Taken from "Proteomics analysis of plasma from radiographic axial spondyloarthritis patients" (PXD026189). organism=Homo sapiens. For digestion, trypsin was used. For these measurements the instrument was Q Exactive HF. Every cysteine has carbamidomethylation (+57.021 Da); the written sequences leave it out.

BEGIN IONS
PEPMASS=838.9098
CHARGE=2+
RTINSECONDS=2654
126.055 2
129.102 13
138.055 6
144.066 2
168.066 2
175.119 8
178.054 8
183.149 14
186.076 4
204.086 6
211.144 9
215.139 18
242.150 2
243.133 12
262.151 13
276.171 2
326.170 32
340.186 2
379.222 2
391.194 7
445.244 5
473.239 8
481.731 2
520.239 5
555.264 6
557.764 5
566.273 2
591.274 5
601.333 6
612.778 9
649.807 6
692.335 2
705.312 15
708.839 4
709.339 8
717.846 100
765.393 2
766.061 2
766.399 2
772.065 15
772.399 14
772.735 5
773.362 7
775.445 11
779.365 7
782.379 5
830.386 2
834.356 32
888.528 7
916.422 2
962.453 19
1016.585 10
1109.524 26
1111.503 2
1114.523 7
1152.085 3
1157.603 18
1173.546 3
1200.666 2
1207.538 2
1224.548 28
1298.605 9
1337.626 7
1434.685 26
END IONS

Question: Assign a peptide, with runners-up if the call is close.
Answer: LQ[+0.9840]PLDFKENAEQ[+0.9840]SR
Confidence: 0.99
Next best: none in contention

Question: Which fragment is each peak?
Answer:
  175.119 y1
  262.151 y2
  391.194 y3
  520.239 y4
  591.274 y5
  705.312 y6
  834.356 y7
  962.453 y8
  481.731 y8^2+
  1109.524 y9
  555.264 y9^2+
  1224.548 y10
  612.778 y10^2+
  1337.626 y11
  1434.685 y12
  717.846 y12^2+
  243.133 b2
  340.186 b3
  708.839 y12-H2O^2+
  709.339 y12-NH3^2+
  773.362 y13-H2O^2+
  215.139 a2
  183.149 internal-PL-CO
  211.144 internal-PL
  276.171 internal-FK
  326.170 internal-PLD
  473.239 internal-PLDF
  601.333 internal-PLDFK